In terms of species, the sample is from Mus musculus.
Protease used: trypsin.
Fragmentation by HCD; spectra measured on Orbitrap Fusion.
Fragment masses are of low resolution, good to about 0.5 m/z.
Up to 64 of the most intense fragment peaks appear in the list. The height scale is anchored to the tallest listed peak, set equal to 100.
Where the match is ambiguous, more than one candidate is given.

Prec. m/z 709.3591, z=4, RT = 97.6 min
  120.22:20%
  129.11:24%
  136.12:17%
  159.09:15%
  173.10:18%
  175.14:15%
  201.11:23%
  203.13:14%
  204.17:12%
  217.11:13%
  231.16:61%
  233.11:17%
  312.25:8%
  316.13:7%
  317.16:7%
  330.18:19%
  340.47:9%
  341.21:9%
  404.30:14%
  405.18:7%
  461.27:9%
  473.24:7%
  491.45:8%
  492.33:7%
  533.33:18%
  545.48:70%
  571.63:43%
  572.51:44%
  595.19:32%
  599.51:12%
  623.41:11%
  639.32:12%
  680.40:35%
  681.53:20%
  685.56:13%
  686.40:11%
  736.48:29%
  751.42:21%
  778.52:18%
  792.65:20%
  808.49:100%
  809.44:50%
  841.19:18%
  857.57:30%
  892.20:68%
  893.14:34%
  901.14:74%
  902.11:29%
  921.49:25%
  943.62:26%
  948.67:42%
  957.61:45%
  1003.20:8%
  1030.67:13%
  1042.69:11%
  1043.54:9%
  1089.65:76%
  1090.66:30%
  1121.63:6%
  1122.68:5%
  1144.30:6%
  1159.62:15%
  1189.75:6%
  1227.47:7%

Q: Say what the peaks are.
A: 204.17 y_2 +GK; 317.16 y_3 +L; 404.30 y_4 +S; 533.33 y_5 +E; 680.40 y_6 +F; 751.42 y_7 +A; 808.49 y_8 +G; 921.49 y_9 +L; 461.27 y_9^2+; 1121.63 y_11 +SL; 201.11 b_2 +AE; 316.13 b_3 +D; 473.24 b_8^2+; 736.48 b_12^2+; 491.45 b_12^3+; 857.57 b_14^2+ +LE; 901.14 b_15^2+ +S; 957.61 b_16^2+ +L; 1042.69 b_18^2+ +LG; 129.11 y_1-H2O; 948.67 b_16-H2O^2+; 173.10 a_2; 120.22 immonium F; 681.53 y_6 isotope; 809.44 y_8 isotope

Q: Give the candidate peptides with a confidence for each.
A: {"AEDENEKERELQLESLLGAFESLGK": "99%"}

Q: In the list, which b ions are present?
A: b2, b3, b8, b12, b14, b15, b16 and b18.

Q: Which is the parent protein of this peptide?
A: Proteasome adapter and scaffold protein ECM29 (Ecpas, Q6PDI5), residues 1672 to 1696.

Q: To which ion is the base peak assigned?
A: The signal at m/z 808.49 is annotated y_8: the last 8 residues (GAFESLGK), charge 1+.

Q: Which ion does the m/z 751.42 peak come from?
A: The ion observed at m/z 751.42 is y_7. It represents the last 7 residues (AFESLGK), charge 1+.